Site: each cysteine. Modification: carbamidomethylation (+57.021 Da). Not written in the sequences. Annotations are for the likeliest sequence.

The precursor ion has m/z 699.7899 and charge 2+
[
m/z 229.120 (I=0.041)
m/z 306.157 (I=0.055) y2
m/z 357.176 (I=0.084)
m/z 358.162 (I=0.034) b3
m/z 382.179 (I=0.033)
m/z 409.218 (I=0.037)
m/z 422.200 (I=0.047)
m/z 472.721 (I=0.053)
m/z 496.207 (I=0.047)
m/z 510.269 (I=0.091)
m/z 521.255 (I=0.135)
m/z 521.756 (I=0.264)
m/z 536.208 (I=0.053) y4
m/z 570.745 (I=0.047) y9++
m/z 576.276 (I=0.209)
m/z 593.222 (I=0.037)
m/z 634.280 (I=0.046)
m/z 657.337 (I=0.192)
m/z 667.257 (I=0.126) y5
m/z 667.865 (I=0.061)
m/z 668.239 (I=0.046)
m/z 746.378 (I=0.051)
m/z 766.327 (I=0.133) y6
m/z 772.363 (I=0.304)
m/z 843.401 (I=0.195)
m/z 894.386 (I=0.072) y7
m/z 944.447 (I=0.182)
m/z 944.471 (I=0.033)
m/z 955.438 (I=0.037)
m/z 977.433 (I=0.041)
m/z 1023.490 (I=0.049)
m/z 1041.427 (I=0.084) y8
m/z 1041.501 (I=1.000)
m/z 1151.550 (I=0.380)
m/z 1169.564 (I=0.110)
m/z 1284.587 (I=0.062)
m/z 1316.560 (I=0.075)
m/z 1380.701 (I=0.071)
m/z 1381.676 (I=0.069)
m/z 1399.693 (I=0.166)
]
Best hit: EEVM[Oxidation]QVMDDMR
ID confidence: 90%
Other possibilities: none in contention
Mods: oxidation on M4
Elemental formula: C54H91N15O22S3
Calculated monoisotopic mass: 1397.5625 Da
Error: +1.9 ppm
Explained intensity: 12%
Backbone bonds with an ion: 7 of 10
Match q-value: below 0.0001
Organism: Caulobacter vibrioides
Order taken from the database: M10-R11
Likely interfering peptide: IDQPTADFTYAR, 2+, precursor 699.34. Ions: 229.120 -> b2, 357.176 -> b3, 409.218 -> y3, 510.269 -> y4, 657.337 -> y5, 772.363 -> y6, 843.401 -> y7, 944.447 -> y8, 1041.501 -> y9, 1169.564 -> y10, 1284.587 -> y11

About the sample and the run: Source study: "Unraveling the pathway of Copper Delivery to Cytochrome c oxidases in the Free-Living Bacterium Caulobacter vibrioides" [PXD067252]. The biological material was derived from Caulobacter vibrioides NA1000. Recorded for this sample: strain: NA1000; material: whole cells. Protease used: trypsin. Instrument | timsTOF Pro.